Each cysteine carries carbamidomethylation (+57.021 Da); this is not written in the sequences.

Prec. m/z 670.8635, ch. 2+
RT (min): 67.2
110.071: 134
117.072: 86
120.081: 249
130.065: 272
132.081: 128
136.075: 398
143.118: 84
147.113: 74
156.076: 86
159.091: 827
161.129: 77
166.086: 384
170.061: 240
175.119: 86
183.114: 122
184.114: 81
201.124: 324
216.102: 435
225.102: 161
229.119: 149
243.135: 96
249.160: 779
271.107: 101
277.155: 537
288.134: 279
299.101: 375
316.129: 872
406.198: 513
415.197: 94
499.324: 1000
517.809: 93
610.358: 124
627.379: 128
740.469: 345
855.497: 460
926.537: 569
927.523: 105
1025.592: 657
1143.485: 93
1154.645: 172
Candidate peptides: no peptide assigned
Measured neutral mass: 1339.712 Da

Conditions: Species: Homo sapiens. Kidney biopsies from children and adults with idiopathic nephrotic syndrome, classified as minimal change disease or focal segmental glomerulosclerosis across three age groups, were laser-microdissected into glomeruli and tubulointerstitium and analysed by label-free proteomics. The aim was to find proteomic patterns related to histological pattern and age. Proteolysis was carried out with trypsin. Measured on Orbitrap Exploris 480 (HCD).